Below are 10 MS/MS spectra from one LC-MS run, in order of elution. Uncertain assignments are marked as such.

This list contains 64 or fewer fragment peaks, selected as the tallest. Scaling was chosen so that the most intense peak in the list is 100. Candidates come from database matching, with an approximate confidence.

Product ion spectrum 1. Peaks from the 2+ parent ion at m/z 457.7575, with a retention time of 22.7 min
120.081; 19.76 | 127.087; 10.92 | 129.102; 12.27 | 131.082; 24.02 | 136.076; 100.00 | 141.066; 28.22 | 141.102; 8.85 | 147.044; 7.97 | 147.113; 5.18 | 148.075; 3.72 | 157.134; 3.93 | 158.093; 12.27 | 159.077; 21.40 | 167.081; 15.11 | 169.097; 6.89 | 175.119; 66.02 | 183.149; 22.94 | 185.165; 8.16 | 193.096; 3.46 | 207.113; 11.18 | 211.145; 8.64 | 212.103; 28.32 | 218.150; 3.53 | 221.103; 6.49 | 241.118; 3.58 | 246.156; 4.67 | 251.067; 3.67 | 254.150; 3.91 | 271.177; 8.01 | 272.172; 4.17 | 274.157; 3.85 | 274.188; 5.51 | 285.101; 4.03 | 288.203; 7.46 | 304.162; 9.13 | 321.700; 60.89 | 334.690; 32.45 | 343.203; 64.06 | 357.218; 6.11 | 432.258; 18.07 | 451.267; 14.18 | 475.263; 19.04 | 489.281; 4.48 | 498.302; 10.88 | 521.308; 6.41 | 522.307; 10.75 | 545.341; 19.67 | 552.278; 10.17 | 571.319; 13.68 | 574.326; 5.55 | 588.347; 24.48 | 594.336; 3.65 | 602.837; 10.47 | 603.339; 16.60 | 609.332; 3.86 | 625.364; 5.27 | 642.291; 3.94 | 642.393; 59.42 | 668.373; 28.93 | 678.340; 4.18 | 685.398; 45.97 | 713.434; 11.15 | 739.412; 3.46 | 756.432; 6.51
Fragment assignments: a2+ = 131.082, b2-H2O+ = 141.066, int(AP-CO) = 141.102, y1-NH3+ = 158.093, b2+ = 159.077, int(AP) = 169.097, y1+ = 175.119, int(PL-CO) = 183.149, int(PL) = 211.145, b3-H2O+ = 212.103, y2+ = 304.162, y5-NH3++ = 334.690, y5++ = 343.203, y3+ = 475.263, y4-NH3+ = 571.319, y4+ = 588.347, y5-NH3+ = 668.373, y5+ = 685.398, y6-NH3+ = 739.412, y6+ = 756.432
Call: ASAPLK[Carbamyl]ER
Certainty: 90%
Formula: C38H67N13O13
Monoisotopic mass: 913.4981 Da
Backbone bonds with an ion: 6 of 7
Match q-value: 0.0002
Observed mass: 913.500 Da
Residues the ladder does not order: A1-S2

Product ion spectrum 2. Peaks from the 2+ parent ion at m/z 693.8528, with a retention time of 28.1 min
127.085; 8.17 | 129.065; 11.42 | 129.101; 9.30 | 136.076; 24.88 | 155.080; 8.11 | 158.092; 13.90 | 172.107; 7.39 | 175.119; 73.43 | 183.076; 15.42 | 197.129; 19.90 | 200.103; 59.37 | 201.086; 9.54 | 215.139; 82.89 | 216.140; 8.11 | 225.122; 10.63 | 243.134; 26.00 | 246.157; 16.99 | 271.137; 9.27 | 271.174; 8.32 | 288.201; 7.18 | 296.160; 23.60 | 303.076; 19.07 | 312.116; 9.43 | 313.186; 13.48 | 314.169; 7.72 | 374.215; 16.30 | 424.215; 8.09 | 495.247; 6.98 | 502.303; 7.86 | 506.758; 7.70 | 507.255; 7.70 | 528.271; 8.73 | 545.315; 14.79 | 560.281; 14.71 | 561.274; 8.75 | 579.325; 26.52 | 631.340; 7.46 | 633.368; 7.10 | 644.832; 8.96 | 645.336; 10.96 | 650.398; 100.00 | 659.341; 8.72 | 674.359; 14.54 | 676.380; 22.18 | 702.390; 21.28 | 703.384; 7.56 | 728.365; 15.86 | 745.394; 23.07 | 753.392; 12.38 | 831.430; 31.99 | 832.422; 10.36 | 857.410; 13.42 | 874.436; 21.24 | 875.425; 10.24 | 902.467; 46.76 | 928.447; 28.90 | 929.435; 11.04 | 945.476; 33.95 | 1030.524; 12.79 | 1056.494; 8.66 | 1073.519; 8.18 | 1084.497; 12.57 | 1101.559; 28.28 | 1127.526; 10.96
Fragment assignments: y1-NH3+ = 158.092, int(AQ-CO) = 172.107, y1+ = 175.119, int(AE-H2O) = 183.076, int(AQ) = 200.103, int(AE) = 201.086, a2+ = 215.139, b2-H2O+ = 225.122, b2+ = 243.134, y2+ = 246.157, b3-H2O+ = 296.160, int(IAQ) = 313.186, b3+ = 314.169, y3+ = 374.215, b4-H2O+ = 424.215, b9++ = 507.255, y9-H2O++ = 528.271, y4+ = 545.315, y5+ = 674.359, y6-NH3+ = 728.365, y6+ = 745.394, y7-NH3+ = 857.410, y7+ = 874.436, y8-NH3+ = 928.447, y8+ = 945.476
Call: EIAQAEAEK[Carbamyl]QAR
Certainty: 90%
Formula: C56H95N19O22
Monoisotopic mass: 1385.6899 Da
Backbone bonds with an ion: 10 of 11
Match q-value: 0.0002
Observed mass: 1385.691 Da
Residues the ladder does not order: E1-I2

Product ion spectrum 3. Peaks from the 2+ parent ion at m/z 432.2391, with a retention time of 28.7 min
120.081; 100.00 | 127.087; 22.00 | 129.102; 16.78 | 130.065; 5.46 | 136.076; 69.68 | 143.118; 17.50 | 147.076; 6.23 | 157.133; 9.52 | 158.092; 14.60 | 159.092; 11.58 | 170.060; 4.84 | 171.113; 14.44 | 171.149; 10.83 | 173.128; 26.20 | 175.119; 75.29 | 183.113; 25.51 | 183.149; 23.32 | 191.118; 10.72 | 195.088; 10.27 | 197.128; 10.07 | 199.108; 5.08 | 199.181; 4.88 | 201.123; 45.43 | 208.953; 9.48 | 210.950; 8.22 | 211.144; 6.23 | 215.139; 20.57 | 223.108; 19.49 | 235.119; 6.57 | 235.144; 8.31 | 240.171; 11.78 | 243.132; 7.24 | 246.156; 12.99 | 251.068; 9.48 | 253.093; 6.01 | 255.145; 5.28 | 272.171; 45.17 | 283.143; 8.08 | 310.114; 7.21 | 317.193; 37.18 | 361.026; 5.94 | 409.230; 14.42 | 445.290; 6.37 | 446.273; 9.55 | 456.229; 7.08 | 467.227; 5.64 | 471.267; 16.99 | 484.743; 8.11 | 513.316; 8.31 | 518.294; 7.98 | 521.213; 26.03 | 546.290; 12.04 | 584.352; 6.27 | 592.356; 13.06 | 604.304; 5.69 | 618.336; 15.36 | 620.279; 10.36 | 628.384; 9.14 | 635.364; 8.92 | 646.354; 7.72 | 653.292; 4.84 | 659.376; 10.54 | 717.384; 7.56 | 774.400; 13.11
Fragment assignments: Imm-F = 120.081, y1-NH3+ = 158.092, y1+ = 175.119, a2+ = 201.123, y2+ = 246.156, y3+ = 317.193, y4-NH3+ = 471.267, y5+ = 635.364
Call: EVFK[Carbamyl]AAR
Certainty: 45%
Alternative assignments: [Carbamyl]-EVFKAAR (15%)
Same sequence; the site is what is uncertain.
Observed mass: 862.464 Da

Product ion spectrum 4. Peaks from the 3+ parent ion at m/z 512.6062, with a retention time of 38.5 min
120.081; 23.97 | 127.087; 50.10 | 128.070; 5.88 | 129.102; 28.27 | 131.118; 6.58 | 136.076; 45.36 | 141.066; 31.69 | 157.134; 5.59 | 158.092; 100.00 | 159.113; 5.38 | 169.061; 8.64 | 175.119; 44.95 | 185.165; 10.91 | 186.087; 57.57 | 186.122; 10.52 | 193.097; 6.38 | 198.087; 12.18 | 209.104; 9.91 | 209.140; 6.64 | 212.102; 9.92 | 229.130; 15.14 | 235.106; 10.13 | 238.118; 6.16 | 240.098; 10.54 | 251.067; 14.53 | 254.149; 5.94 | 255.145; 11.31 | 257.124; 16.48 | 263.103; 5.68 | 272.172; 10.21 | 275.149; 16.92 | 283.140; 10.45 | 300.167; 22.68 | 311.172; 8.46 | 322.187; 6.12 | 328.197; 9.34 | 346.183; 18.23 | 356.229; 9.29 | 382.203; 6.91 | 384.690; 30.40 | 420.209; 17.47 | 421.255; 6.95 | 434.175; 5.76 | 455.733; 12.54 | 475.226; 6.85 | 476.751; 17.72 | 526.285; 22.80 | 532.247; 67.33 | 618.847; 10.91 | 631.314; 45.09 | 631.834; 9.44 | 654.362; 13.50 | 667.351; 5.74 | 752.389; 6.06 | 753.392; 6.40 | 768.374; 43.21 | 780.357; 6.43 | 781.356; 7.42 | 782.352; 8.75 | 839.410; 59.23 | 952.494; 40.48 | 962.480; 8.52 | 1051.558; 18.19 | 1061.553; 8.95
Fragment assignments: a2+ = 158.092, b2-NH3+ = 169.061, y1+ = 175.119, b2+ = 186.087, int(AH) = 209.104, a3+ = 229.130, y4++ = 238.118, b3-NH3+ = 240.098, b3+ = 257.124, int(AGK[Carbamyl]) = 300.167, int(IAH) = 322.187, int(GK[Carbamyl]V) = 328.197, y3+ = 346.183, y7++ = 384.690, y8++ = 420.209, int(VIAH) = 421.255, y4+ = 475.226, y9++ = 476.751, y10++ = 526.285, y5+ = 532.247, y6+ = 631.314, y12-NH3++ = 631.834, y13-NH3++ = 667.351, y7+ = 768.374, y8+ = 839.410, y9+ = 952.494, y10+ = 1051.558
Call: NAAGK[Carbamyl]VIAHVGEGNR
Certainty: 90%
Formula: C63H106N24O21
Monoisotopic mass: 1534.7964 Da
Backbone bonds with an ion: 11 of 14
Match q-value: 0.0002
Observed mass: 1534.797 Da
Residues the ladder does not order: N1-A2, G4-K5, G13-N14

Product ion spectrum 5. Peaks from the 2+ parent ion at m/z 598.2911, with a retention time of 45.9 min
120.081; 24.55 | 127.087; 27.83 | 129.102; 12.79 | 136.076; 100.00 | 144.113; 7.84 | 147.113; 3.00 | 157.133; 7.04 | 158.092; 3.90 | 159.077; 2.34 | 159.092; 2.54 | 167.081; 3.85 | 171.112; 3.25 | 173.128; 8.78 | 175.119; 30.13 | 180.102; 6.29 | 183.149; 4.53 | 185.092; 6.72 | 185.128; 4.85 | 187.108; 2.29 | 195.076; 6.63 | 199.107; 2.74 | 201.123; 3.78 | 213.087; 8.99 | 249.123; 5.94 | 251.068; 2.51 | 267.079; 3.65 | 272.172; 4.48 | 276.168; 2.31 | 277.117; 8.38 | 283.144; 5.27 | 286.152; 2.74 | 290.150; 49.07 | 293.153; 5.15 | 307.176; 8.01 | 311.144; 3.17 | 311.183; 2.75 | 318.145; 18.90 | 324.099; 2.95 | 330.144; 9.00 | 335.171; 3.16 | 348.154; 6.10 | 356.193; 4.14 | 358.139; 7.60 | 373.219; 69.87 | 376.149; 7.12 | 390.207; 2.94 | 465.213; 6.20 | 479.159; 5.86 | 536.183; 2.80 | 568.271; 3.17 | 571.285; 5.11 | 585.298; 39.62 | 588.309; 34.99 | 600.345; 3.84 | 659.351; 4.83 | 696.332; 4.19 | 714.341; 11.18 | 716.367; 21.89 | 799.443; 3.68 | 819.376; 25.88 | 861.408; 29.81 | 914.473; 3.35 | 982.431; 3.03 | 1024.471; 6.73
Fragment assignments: Imm-F = 120.081, Imm-Y = 136.076, a1+ = 144.113, y1-NH3+ = 158.092, int(PT-CO) = 171.112, y1+ = 175.119, int(PD-CO) = 185.092, int(PT) = 199.107, int(PD) = 213.087, int(FE-CO) = 249.123, y2+ = 276.168, int(FE) = 277.117, y5++ = 293.153, a2+ = 307.176, b2-NH3+ = 318.145, b2+ = 335.171, y3-NH3+ = 356.193, y3+ = 373.219, b3-NH3+ = 465.213, y5-NH3+ = 568.271, y5+ = 585.298, y6-H2O+ = 696.332, y6+ = 714.341, y7+ = 861.408, y8+ = 1024.471
Call: K[Carbamyl]YFEPDPTR
Certainty: 85%
Formula: C54H78N14O17
Monoisotopic mass: 1194.5669 Da
Backbone bonds with an ion: 7 of 8
Observed mass: 1194.568 Da
Residues the ladder does not order: P5-D6

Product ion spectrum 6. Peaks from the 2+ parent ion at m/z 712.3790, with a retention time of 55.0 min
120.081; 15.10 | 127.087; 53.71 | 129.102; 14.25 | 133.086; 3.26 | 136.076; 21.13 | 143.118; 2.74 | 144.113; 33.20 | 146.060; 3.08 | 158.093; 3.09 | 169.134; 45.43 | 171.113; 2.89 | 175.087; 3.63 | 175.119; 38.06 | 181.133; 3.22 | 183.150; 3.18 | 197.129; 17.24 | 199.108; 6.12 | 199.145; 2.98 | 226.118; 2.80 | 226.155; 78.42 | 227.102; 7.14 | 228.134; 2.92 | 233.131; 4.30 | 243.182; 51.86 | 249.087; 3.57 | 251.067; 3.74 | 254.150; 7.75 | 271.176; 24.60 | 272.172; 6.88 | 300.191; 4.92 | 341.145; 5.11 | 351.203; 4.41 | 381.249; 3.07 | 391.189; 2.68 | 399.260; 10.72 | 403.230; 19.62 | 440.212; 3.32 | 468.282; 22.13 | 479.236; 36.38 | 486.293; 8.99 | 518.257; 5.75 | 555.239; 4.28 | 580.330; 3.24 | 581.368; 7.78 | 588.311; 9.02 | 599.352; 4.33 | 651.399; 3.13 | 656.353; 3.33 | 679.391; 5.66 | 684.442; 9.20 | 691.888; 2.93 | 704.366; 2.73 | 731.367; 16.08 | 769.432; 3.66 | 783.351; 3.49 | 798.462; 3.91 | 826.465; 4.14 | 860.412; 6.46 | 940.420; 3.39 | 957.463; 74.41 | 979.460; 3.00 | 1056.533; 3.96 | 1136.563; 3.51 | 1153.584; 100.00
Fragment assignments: a1+ = 144.113, y1-NH3+ = 158.093, int(VP-CO) = 169.134, y1+ = 175.119, int(VP) = 197.129, int(PE-CO) = 199.108, int(PE) = 227.102, a2+ = 243.182, b2-NH3+ = 254.150, b2+ = 271.176, int(PEN) = 341.145, b3-NH3+ = 351.203, y3+ = 403.230, int(VPEN) = 440.212, y8++ = 479.236, y4+ = 518.257, int(PENVD) = 555.239, y6+ = 731.367, y7+ = 860.412, y8+ = 957.463, y9+ = 1056.533, y10-NH3+ = 1136.563, y10+ = 1153.584
Call: K[Carbamyl]VPVPENVDLDR
Certainty: 85%
Formula: C61H102N18O21
Monoisotopic mass: 1422.7467 Da
Backbone bonds with an ion: 8 of 11
Observed mass: 1422.743 Da
Residues the ladder does not order: K1-V2, N7-V8, L10-D11

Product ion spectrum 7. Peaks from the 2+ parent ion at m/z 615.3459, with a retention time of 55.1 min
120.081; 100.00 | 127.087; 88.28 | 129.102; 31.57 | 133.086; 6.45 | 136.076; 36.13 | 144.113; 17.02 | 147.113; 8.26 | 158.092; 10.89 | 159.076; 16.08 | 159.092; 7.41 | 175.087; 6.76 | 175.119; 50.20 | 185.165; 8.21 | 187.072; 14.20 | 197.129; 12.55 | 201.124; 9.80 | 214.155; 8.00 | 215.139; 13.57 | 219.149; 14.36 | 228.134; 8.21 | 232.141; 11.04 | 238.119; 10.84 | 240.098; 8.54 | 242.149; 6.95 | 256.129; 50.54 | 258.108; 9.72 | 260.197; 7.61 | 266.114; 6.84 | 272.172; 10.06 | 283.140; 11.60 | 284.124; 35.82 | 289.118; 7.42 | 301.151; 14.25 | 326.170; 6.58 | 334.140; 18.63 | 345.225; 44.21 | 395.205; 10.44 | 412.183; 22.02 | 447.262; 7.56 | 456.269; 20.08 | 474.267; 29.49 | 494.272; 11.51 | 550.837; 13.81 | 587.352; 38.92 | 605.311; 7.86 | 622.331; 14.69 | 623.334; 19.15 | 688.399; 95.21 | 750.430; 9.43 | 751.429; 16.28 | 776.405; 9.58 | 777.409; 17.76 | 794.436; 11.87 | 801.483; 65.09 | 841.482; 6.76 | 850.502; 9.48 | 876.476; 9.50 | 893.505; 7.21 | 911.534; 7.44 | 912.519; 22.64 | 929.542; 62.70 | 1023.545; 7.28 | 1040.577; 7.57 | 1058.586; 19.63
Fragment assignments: a1+ = 144.113, y1-NH3+ = 158.092, int(EG-CO) = 159.076, y1+ = 175.119, int(EG) = 187.072, int(LT-H2O) = 197.129, int(QL-CO) = 214.155, int(LT) = 215.139, int(EQ-H2O) = 240.098, int(QL) = 242.149, int(EQ) = 258.108, b2-H2O+ = 283.140, b2-NH3+ = 284.124, b2+ = 301.151, y3+ = 345.225, b3-NH3+ = 412.183, y8-H2O++ = 456.269, y4+ = 474.267, y5+ = 587.352, y6+ = 688.399, y7+ = 801.483, y8-H2O+ = 911.534, y8-NH3+ = 912.519, y8+ = 929.542, y9-H2O+ = 1040.577, y9+ = 1058.586
Call: K[Carbamyl]EQLTLEGIR
Certainty: 85%
Formula: C52H92N16O18
Monoisotopic mass: 1228.6776 Da
Backbone bonds with an ion: 8 of 9
Observed mass: 1228.677 Da
Residues the ladder does not order: G8-I9

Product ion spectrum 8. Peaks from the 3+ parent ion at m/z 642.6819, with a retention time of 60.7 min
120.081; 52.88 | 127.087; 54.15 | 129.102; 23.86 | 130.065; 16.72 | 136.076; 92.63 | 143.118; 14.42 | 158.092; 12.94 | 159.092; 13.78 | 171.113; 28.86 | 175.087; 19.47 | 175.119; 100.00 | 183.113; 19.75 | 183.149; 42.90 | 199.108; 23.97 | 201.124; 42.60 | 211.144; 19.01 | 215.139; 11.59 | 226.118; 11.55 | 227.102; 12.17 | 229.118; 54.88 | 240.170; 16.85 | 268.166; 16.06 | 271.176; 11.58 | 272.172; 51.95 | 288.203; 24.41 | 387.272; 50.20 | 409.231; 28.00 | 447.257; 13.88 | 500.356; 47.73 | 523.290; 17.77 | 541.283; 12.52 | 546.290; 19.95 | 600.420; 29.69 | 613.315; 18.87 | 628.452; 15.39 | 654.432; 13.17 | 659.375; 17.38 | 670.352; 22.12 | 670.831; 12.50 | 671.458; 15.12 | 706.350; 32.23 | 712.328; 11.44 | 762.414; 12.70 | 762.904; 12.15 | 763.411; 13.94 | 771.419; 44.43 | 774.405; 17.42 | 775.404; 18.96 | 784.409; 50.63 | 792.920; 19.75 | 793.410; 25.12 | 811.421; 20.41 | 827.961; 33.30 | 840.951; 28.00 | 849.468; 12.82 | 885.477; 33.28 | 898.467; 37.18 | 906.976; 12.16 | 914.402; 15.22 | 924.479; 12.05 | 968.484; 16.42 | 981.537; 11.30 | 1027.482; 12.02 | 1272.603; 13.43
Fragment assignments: y1-NH3+ = 158.092, y1+ = 175.119, a2+ = 201.124, b2+ = 229.118, y2-NH3+ = 271.176, y2+ = 288.203, y3+ = 387.272, y4+ = 500.356, y5-NH3+ = 654.432, y5+ = 671.458, int(PRAEEE) = 712.328, y13-NH3++ = 784.409, y13++ = 792.920, y14-NH3++ = 840.951, y14++ = 849.468, y15-NH3++ = 898.467, y15++ = 906.976, b8+ = 924.479
Call: IDIPRAEEESDK[Carbamyl]IVIR
Certainty: 90%
Formula: C82H140N24O29
Monoisotopic mass: 1925.0218 Da
Backbone bonds with an ion: 9 of 15
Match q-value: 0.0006
Observed mass: 1925.024 Da
Residues the ladder does not order: P4-E8, E9-D11

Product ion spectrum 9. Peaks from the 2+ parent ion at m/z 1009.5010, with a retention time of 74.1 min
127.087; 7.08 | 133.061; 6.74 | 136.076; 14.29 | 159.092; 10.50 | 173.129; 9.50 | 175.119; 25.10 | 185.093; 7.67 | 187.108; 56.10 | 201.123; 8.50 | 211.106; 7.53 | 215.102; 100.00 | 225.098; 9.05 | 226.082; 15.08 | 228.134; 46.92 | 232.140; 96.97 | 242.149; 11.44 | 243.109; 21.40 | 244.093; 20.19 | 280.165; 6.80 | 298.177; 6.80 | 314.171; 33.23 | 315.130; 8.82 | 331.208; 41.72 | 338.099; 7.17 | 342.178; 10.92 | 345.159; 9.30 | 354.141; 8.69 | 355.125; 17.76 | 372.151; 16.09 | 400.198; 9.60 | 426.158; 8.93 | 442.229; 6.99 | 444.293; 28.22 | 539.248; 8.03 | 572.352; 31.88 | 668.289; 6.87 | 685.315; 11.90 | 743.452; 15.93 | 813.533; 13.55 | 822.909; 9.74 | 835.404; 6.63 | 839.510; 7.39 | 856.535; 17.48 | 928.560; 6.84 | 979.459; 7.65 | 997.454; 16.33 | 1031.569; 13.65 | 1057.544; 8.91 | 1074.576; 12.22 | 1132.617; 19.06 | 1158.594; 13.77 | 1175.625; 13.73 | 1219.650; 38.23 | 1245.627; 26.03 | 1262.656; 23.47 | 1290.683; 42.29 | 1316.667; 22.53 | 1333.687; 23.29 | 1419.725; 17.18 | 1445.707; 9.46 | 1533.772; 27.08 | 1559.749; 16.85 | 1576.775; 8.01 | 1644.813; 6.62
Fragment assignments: y1+ = 175.119, a2+ = 187.108, b2+ = 215.102, int(NE-H2O) = 226.082, int(VQ) = 228.134, y2+ = 232.140, int(QL) = 242.149, int(QN) = 243.109, int(NE) = 244.093, b3+ = 314.171, int(NEA) = 315.130, y3+ = 331.208, int(VQN) = 342.178, int(QNE-H2O) = 354.141, int(QNE) = 372.151, b4+ = 442.229, y4+ = 444.293, b5-NH3+ = 539.248, y5+ = 572.352, b6-NH3+ = 668.289, b6+ = 685.315, y6+ = 743.452, b15-H2O++ = 835.404, y7-NH3+ = 839.510, y7+ = 856.535, y9-NH3+ = 1057.544, y9+ = 1074.576, y10-NH3+ = 1158.594, y10+ = 1175.625, y11-NH3+ = 1245.627, y11+ = 1262.656, y12-NH3+ = 1316.667, y12+ = 1333.687, y13-NH3+ = 1445.707, y14-NH3+ = 1559.749, y14+ = 1576.775
Call: DVVQNEASTCDLK[+43.0058]QLVGR
Certainty: 40%
Observed mass: 2016.987 Da

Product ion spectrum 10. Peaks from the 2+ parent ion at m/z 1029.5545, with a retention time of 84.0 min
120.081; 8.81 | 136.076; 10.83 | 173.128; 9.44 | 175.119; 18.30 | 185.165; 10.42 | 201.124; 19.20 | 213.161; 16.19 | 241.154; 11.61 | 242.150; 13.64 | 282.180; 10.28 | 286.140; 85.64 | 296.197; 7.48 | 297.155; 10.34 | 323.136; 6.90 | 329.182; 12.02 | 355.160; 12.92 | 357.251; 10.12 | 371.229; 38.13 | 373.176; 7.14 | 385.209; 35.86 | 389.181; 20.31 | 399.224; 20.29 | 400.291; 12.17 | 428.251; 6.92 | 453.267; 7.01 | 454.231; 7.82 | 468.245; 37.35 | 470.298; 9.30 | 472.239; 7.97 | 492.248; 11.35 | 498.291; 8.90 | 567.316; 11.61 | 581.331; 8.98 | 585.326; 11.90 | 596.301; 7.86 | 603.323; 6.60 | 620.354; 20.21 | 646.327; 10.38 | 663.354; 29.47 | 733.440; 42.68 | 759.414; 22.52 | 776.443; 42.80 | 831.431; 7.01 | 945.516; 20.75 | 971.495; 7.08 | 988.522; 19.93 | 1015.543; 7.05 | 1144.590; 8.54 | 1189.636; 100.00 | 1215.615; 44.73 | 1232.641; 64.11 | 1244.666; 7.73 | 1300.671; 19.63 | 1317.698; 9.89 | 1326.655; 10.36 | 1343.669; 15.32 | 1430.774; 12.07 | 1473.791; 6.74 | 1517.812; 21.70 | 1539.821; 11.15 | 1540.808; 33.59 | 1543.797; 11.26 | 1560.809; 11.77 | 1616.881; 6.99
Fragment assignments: Imm-F = 120.081, Imm-Y = 136.076, y1+ = 175.119, b3+ = 286.140, int(SLQ) = 329.182, a4+ = 371.229, int(GDIV) = 385.209, b4+ = 399.224, int(VSLQ) = 428.251, a5+ = 470.298, b5+ = 498.291, b6-H2O+ = 567.316, b6+ = 585.326, y5-NH3+ = 646.327, y5+ = 663.354, y6-NH3+ = 759.414, y6+ = 776.443, y8-NH3+ = 971.495, y8+ = 988.522, y10-NH3+ = 1215.615, y10+ = 1232.641, y11-NH3+ = 1343.669, y12+ = 1473.791, y13-NH3+ = 1543.797, y13+ = 1560.809
Call: IGDIVSLQPFPDIPYGK[Carbamyl]R
Certainty: 75%
Observed mass: 2057.094 Da

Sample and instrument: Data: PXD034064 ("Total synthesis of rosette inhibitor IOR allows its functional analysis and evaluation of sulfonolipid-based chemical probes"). Cleavage enzyme: trypsin.